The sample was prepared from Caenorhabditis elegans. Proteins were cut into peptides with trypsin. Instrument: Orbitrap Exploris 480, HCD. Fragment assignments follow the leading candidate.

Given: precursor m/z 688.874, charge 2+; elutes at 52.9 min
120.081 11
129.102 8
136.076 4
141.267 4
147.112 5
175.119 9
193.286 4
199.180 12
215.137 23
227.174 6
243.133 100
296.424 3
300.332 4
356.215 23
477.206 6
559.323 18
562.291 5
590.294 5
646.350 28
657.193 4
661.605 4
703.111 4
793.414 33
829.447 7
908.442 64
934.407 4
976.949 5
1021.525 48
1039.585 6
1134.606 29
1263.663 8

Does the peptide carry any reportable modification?
No.

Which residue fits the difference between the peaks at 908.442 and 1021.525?
Gap 113.083: leucine or isoleucine (L/I), residue mass 113.084.

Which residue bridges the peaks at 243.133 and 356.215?
The gap equals 113.082 and corresponds to leucine or isoleucine (L/I), which has a residue mass of 113.084.

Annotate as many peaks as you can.
243.133 b2; 908.442 y8; 1021.525 y9; 793.414 y7; 1134.606 y10; 646.350 y6; 215.137 a2; 356.215 b3; 559.323 y5; 199.180 internal IL-CO; 120.081 Imm-F; 175.119 y1; 1263.663 y11; 227.174 internal IL

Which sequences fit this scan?
IEILDFSPTSVR (very high, 99%)

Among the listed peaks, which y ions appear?
y1, y5, y6, y7, y8, y9, y10 and y11.

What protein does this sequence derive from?
BTB and MATH domain-containing protein 40 (bath-40, Q9NF14), residues 269 to 280.

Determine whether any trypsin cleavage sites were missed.
The peptide contains none.

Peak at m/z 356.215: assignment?
Peak at m/z 356.215, assigned b3: the first 3 residues (IEI), charge 1+.